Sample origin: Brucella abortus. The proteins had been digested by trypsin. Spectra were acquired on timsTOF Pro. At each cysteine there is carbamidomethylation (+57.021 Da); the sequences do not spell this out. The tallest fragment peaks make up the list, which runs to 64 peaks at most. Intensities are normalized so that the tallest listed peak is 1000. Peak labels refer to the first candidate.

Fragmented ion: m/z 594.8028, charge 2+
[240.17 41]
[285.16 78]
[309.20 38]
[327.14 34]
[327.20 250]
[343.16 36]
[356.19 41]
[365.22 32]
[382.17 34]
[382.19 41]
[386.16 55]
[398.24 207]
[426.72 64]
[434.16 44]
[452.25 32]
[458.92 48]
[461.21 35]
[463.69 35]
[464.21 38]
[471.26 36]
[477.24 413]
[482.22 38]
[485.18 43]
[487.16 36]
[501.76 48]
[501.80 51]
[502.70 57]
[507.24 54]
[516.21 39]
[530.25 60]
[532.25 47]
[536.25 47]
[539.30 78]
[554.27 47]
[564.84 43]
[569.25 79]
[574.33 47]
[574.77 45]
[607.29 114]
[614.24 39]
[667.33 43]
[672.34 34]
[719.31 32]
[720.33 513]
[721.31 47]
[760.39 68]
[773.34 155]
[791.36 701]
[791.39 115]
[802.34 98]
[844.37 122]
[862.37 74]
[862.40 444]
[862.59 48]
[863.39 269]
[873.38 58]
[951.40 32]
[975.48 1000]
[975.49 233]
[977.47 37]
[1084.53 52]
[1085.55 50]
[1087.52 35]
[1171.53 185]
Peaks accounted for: 477.24: y5; 720.33: y7 +NE; 791.36: y8 +A; 862.40: y9 +A; 975.48: y10 +L; 327.20: b3 +NVL; 398.24: b4 +A; 452.25: b5-17
Suggested sequence: NVLAANEGSTGR
Probability: 90%
Molecular formula: C47H81N17O19 | Calculated monoisotopic mass: 1187.5895 Da | Mass error: +1.3 ppm | Cleavages seen: 5 of 11 | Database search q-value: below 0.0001 | Source protein: Atz/Trz family protein (BruAb2_0305, Q579E6) | Taxon: Brucella abortus | Stretches of unproven order: N1-V2, N6-E7, G8-R12